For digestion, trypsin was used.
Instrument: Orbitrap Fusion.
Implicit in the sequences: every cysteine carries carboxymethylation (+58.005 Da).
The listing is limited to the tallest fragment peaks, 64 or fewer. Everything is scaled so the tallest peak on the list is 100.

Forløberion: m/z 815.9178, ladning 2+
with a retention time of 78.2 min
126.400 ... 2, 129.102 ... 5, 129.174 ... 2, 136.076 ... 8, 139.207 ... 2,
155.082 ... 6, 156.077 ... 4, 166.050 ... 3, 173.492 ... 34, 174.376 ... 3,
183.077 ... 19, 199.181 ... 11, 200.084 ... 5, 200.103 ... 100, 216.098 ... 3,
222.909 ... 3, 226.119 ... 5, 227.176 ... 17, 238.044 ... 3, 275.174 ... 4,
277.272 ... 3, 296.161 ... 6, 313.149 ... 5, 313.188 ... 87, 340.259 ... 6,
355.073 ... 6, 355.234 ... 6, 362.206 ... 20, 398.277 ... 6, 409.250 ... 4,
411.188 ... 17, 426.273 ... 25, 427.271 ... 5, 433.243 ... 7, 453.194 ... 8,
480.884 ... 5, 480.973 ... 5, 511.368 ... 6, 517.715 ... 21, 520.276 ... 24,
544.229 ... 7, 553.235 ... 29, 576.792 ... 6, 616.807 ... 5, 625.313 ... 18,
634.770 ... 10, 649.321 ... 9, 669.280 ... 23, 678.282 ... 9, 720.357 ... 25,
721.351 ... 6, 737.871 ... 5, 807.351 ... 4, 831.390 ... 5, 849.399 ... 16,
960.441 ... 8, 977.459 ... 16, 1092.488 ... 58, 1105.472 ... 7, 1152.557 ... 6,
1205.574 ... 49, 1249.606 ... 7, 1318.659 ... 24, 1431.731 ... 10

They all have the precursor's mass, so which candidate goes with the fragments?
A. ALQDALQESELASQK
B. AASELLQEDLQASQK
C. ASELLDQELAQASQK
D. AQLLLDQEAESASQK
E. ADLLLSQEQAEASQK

Choice D, AQLLLDQEAESASQK. Tally of matched b and y ions: 5 for A, 3 for B, 3 for C, 15 for D and 3 for E.

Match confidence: 99%
What each peak is:
  129.102 y(1)-H2O
  183.077 b(2)-NH3
  199.181 LL-CO internal
  200.103 b(2)
  216.098 SQ internal
  227.176 LL internal
  275.174 y(2)
  296.161 b(3)-NH3
  313.188 b(3)
  340.259 LLL internal
  355.234 QLL internal
  362.206 y(3)
  398.277 a(4)
  409.250 b(4)-NH3
  426.273 b(4)
  433.243 y(4)
  520.276 y(5)
  649.321 y(6)
  720.357 y(7)
  831.390 y(8)-H2O
  849.399 y(8)
  960.441 y(9)-NH3
  977.459 y(9)
  1092.488 y(10)
  1205.574 y(11)
  1318.659 y(12)
  1431.731 y(13)